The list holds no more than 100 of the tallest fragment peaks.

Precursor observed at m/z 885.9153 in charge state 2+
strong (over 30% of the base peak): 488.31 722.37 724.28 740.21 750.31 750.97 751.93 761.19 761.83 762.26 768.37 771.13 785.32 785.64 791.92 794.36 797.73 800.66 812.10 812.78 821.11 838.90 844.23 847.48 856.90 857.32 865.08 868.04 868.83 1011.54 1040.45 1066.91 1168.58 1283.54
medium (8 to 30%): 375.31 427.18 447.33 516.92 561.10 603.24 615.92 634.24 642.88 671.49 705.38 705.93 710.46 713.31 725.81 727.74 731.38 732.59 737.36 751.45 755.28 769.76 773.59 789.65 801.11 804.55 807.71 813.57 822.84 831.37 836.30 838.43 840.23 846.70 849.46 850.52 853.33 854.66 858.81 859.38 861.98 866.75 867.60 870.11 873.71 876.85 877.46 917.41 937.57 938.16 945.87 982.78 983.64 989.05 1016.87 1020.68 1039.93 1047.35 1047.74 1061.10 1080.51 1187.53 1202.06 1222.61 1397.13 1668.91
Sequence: NFILDQCNVYNSGQR
ID confidence: 0.90
Mods: none | Elemental formula: C75H115N23O25S | Error: +0.3 ppm | Share of listed intensity explained: 15% | Backbone bonds with an ion: 8 of 14 | Organism: Mus musculus | Stretches of unproven order: N1-I3, N8-V9, S12-R15
Peak assignments:
b3: 375.31
y4: 447.33
b4: 488.31
y5: 561.10
b5: 603.24
b6-H2O: 713.31
y6: 724.28
b6: 731.38
p-H2O²⁺: 876.85
y8: 937.57
y9: 1040.45
b9: 1047.35
y10: 1168.58
y11: 1283.54

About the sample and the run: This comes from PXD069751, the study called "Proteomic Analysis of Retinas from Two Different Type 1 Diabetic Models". Sample species: Mus musculus. Sample details: material: retina. Cleaved with trypsin. Note that the data were acquired on Orbitrap Eclipse with CID fragmentation. Fragment m/z values are accurate only to about 0.5.